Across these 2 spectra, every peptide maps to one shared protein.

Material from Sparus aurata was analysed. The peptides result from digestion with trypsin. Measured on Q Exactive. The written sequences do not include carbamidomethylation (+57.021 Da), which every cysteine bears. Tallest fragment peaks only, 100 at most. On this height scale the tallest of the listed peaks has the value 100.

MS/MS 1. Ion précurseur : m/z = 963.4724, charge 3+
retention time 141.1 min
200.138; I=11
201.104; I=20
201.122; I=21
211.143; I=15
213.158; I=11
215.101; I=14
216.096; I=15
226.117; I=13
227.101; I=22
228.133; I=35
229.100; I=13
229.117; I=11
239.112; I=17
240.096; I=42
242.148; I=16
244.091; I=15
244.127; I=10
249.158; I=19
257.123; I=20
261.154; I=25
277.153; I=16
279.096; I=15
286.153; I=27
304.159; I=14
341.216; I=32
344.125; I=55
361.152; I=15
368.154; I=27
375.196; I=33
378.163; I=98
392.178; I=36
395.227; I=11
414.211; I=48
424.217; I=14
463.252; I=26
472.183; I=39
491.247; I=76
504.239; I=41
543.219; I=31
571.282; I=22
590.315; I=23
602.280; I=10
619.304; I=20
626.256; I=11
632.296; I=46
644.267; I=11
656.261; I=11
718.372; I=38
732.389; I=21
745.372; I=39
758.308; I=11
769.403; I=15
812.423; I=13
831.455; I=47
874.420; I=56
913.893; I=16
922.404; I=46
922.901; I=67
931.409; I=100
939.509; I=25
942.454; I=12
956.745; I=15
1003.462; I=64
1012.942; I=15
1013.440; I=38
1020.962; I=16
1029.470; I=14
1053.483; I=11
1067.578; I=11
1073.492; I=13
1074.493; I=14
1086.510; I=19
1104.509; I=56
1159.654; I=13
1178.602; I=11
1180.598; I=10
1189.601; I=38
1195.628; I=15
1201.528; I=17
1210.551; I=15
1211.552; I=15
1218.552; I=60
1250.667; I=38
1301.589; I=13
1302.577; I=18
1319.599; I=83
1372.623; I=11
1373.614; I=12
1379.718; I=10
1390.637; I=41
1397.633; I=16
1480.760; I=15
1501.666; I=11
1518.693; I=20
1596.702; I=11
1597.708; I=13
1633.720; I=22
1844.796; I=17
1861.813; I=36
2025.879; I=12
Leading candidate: VDYIVQLPVPMDQATNTEELQEAER (prob. 99%)
Assignments: 200.138 is VQ-CO internal | 201.104 is PM-CO internal | 211.143 is LP internal | 213.158 is IV internal | 215.101 is b2 | 216.096 is TN internal | 228.133 is VQ internal | 229.100 is PM internal | 242.148 is QL internal | 244.091 is DQ internal | 249.158 is YI-CO internal | 277.153 is YI internal | 279.096 is DY internal | 286.153 is y2-H2O | 304.159 is y2 | 341.216 is IVQ internal | 344.125 is PMD internal | 375.196 is y3 | 378.163 is b3 | 392.178 is DYI internal | 463.252 is a4 | 472.183 is PMDQ internal | 491.247 is b4 | 504.239 is y4 | 543.219 is PMDQA internal | 590.315 is b5 | 632.296 is y5 | 644.267 is PMDQAT internal | 718.372 is b6 | 745.372 is y6 | 831.455 is b7 | 874.420 is y7 | 922.404 is y16-H2O^2 | 922.901 is y16-NH3^2 | 931.409 is y16^2 | 1003.462 is y8 | 1020.962 is y18-NH3^2 | 1029.470 is y18^2 | 1104.509 is y9 | 1201.528 is y10-NH3 | 1218.552 is y10 | 1301.589 is y11-H2O | 1302.577 is y11-NH3 | 1319.599 is y11 | 1372.623 is y12-H2O | 1373.614 is y12-NH3 | 1390.637 is y12 | 1501.666 is y13-NH3 | 1518.693 is y13 | 1633.720 is y14 | 1844.796 is y16-NH3 | 1861.813 is y16
Apparently also in the isolation window: VWQVPEGGLTETLTEPEVILQGHTEK [z=3] - 414.211 is b3 | 571.282 is y5 | 812.423 is y7 | 1250.667 is y11 | 1480.760 is y13

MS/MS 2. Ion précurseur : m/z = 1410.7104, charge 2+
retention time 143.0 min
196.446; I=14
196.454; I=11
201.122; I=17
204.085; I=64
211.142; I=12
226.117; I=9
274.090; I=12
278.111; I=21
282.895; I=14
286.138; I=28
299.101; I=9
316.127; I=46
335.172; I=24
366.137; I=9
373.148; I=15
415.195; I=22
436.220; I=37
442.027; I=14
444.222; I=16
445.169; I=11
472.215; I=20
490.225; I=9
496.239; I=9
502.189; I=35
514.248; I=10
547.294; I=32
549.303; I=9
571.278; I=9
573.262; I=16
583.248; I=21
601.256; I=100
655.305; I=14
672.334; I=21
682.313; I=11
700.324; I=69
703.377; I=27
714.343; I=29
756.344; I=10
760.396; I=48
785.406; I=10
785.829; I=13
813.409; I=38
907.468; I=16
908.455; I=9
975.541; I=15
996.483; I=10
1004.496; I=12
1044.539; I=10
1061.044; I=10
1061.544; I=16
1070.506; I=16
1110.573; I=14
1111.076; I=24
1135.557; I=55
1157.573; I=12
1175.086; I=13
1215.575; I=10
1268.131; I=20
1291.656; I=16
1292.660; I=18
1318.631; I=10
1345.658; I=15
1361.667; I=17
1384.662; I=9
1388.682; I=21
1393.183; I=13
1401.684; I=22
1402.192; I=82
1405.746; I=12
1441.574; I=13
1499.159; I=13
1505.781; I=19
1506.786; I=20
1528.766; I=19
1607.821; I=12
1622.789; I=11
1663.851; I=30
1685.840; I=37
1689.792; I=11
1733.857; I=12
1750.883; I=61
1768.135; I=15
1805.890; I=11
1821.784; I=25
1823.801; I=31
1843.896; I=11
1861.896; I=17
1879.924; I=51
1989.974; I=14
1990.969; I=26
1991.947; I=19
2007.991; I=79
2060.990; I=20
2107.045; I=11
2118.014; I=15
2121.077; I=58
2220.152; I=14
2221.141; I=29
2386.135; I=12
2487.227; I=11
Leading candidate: VGEWEVIQESGTTLRPMFGPGLTGMK (prob. 99%)
Assignments: 286.138 is b3 | 316.127 is EW internal | 335.172 is y3 | 373.148 is GEW internal | 415.195 is WEV internal | 436.220 is y4 | 444.222 is a4 | 445.169 is EWE internal | 472.215 is b4 | 502.189 is GEWE internal | 549.303 is y5 | 573.262 is a5 | 583.248 is b5-H2O | 601.256 is b5 | 672.334 is a6 | 682.313 is b6-H2O | 700.324 is b6 | 703.377 is y7 | 760.396 is y8 | 813.409 is b7 | 907.468 is y9 | 1004.496 is y19^2 | 1061.044 is y20^2 | 1061.544 is y20^2+i | 1070.506 is b9 | 1110.573 is y21^2 | 1111.076 is y21^2+i | 1135.557 is y11 | 1175.086 is y22^2 | 1268.131 is y23^2 | 1291.656 is y12 | 1292.660 is y12+i | 1401.684 is precursor-H2O^2 | 1402.192 is precursor-NH3^2 | 1505.781 is y14 | 1506.786 is y14+i | 1663.851 is y16 | 1685.840 is b15 | 1733.857 is y17-NH3 | 1750.883 is y17 | 1879.924 is y18 | 1989.974 is y19-H2O | 1990.969 is y19-NH3 | 2007.991 is y19 | 2060.990 is b18 | 2118.014 is b19 | 2121.077 is y20 | 2220.152 is y21 | 2221.141 is y21+i

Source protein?
Ubiquitin carboxyl-terminal hydrolase (USP5, A0A671YHY2).

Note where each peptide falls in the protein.
VGEWEVIQESGTTLRPMFGPGLTGMK (306-331), VDYIVQLPVPMDQATNTEELQEAER (485-509).

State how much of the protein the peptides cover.
Sequence coverage: 51/852 residues, 6%.